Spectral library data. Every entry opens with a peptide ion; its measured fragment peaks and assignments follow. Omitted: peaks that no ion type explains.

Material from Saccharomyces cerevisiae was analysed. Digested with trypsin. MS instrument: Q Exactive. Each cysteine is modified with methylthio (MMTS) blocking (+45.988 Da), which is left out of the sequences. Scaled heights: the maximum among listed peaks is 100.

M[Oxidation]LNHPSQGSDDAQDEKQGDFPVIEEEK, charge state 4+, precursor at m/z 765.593
1290.624 | 9% y11; 1273.598 | 5% y11-NH3; 1269.510 | 8% b12;
1198.480 | 15% b11; 1162.564 | 28% y10; 1035.928 | 8% b19++ isotope;
1035.426 | 6% b19++; 990.507 | 21% y8; 931.447 | 6% y16++;
843.443 | 100% y7; 824.373 | 15% b7; 774.382 | 5% y13++;
746.395 | 36% y6; 697.339 | 6% PVIEEE internal; 696.312 | 7% b6;
647.323 | 59% y5; 599.742 | 9% b11++; 591.231 | 7% b11-NH3++;
568.298 | 5% PVIEE internal; 534.239 | 33% y4; 533.232 | 8% b10-H2O++;
516.230 | 7% y4-H2O; 512.227 | 22% b4; 448.232 | 7% b4-CH4SO;
439.251 | 4% PVIE internal; 429.206 | 5% KQGD internal; 422.225 | 26% y7++;
405.197 | 9% y3; 387.185 | 5% y3-H2O; 310.212 | 6% PVI internal;
276.154 | 16% y2; 258.144 | 9% y2-H2O; 244.093 | 5% QD internal;
233.131 | 24% a2; 216.096 | 6% SQ internal
Confidence: 99%

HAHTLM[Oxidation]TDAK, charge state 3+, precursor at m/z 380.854
581.257 | 26% y5; 517.257 | 14% y5-CH4SO; 429.198 | 11% b4-H2O;
354.166 | 13% b6++; 328.151 | 31% b3-H2O; 224.107 | 8% b4++;
218.150 | 68% y2; 209.102 | 14% b2; 173.584 | 10% b3++;
147.113 | 39% y1; 130.086 | 34% y1-NH3; 129.102 | 100% y1-H2O;
110.072 | 55% imm H; 86.097 | 59% imm L/I; 84.081 | 78% imm K-NH3
Confidence: 99%

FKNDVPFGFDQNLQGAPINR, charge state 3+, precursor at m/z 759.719
982.542 | 15% y9; 868.496 | 21% y8; 755.414 | 68% y7;
738.389 | 19% y7-NH3; 692.303 | 7% PFGFDQ internal; 627.354 | 100% y6;
604.304 | 30% b5; 576.313 | 7% a5; 570.332 | 13% y5;
564.243 | 18% PFGFD internal; 505.233 | 12% b4; 499.297 | 55% y4;
482.270 | 5% y4-NH3; 329.144 | 18% NDV internal; 276.169 | 7% b2;
250.151 | 7% y4++; 175.118 | 35% y1
Confidence: 99%

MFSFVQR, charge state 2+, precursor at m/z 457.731
783.413 | 35% y6; 765.400 | 4% y6-H2O; 636.344 | 100% y5;
549.313 | 21% y4; 402.245 | 13% y3; 303.178 | 3% y2;
286.149 | 5% y2-NH3; 279.116 | 5% b2; 251.121 | 88% a2;
235.107 | 15% FS internal; 228.132 | 4% VQ internal; 207.114 | 6% FS-CO internal;
175.119 | 31% y1; 158.093 | 4% y1-NH3; 120.081 | 84% imm F;
112.086 | 3% imm R-NH3; 104.053 | 74% imm M; 101.071 | 5% imm Q;
84.045 | 11% imm Q-NH3; 72.081 | 42% imm V
Confidence: 99%

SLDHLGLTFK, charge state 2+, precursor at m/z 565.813
930.503 | 26% y8; 837.441 | 5% b8; 819.435 | 14% b8-H2O;
815.481 | 10% y7; 736.397 | 7% b7; 678.420 | 27% y6;
623.311 | 6% b6; 465.754 | 7% y8++; 453.209 | 20% b4;
425.212 | 7% a4; 408.245 | 11% y7++; 395.227 | 14% y3;
294.181 | 28% y2; 253.092 | 12% DH internal; 229.119 | 4% LD internal;
225.098 | 5% DH-CO internal; 201.122 | 26% b2; 173.128 | 81% a2;
171.113 | 5% LG internal; 147.112 | 49% y1; 143.117 | 5% LG-CO internal;
130.086 | 27% y1-NH3; 129.102 | 54% y1-H2O; 120.081 | 42% imm F;
110.071 | 28% imm H; 86.097 | 100% imm L/I; 84.081 | 48% imm K-NH3
Confidence: 99%